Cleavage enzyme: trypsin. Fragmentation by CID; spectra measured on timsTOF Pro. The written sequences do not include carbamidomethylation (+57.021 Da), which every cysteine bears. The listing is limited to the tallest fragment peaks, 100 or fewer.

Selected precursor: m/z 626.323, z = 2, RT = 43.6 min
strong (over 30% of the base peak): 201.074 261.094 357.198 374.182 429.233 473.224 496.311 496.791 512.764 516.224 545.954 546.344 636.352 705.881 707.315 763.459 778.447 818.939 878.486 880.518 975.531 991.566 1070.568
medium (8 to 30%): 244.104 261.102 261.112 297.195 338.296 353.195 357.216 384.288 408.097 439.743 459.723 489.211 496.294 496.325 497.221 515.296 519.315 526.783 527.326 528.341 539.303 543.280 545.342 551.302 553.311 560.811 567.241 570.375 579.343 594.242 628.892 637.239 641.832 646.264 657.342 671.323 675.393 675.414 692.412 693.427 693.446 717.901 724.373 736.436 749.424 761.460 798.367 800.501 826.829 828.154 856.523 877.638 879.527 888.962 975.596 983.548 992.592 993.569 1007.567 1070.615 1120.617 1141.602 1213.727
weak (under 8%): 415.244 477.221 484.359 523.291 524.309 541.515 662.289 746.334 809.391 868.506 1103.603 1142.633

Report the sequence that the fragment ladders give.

Given a precursor m/z of 626.323 and a charge of 2+, the neutral mass equals 1250.631 Da.

y series from the C-terminal end, starting value H2O + H+ (19.018):
y? 545.342: +526.324 = a gap (residues unknown)
y? 692.412: +147.070 = F
y? 763.459: +71.047 = A
y? 878.486: +115.027 = D
y? 991.566: +113.080 = L/I
y? 1120.617: +129.051 = E
Delta mass, final y ion to intact peptide (MH+): 131.02 = M

Start at 1.007 (a proton) and follow the b series from the N-terminus:
b2 261.094: +260.087 = a gap consistent with E + M
b3 374.182: +113.088 = L/I
b4 489.211: +115.029 = D
b6 707.315: +218.104 = a gap consistent with A + F
MH+ less water exceeds the last b ion by 526.31, corresponding to a gap (residues unknown)

Together the steps give MELDAF<gap 526.324>, with each open stretch written as its mass. L is written for L/I.

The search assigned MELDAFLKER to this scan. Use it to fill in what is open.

526.324 = LKER (calculated 526.323)
Calculated mass 1250.633 Da; observed 1250.631 Da.

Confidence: 0.99
Identified fragments: 545.34 y4, 692.41 y5 +F, 763.46 y6 +A, 878.49 y7 +D, 439.74 y7^2, 991.57 y8 +L, 496.29 y8^2, 1120.62 y9 +E, 560.81 y9^2, 261.09 b2 +ME, 374.18 b3 +L, 489.21 b4 +D, 707.32 b6 +AF, 527.33 y4-H2O, 675.39 y5-NH3, 1103.60 y9-NH3